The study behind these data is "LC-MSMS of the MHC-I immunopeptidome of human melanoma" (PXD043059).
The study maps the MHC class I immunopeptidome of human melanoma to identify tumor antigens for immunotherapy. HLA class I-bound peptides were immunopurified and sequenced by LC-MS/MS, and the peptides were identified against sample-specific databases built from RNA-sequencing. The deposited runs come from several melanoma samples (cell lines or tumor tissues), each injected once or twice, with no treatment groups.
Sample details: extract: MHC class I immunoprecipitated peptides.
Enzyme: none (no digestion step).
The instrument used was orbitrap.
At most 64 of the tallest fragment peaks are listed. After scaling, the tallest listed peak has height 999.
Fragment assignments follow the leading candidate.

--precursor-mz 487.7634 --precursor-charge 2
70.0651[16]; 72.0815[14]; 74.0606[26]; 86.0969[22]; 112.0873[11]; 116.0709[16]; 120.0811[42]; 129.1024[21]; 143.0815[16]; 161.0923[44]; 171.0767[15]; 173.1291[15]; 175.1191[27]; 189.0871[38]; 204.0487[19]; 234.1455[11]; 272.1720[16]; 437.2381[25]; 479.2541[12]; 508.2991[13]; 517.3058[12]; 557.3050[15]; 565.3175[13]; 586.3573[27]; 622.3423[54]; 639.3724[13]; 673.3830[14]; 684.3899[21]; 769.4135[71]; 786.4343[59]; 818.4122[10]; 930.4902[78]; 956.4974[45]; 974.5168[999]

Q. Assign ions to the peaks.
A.
  175.1191 y1
  272.1720 y2
  639.3724 y6
  786.4343 y7
  437.2381 y8++
  189.0871 b2
  508.2991 y4-NH3
  565.3175 y5-NH3
  622.3423 y6-NH3
  769.4135 y7-NH3
  171.0767 b2-H2O
  74.0606 a1
  161.0923 a2
  479.2541 precursor-NH3++
  974.5168 precursor
  70.0651 immonium P
  112.0873 immonium R-NH3
  120.0811 immonium F

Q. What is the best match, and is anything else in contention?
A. TSFGGPRPR
Confidence: confident, 99%

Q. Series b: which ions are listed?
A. b2.

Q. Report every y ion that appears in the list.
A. y1, y2, y6, y7 and y8.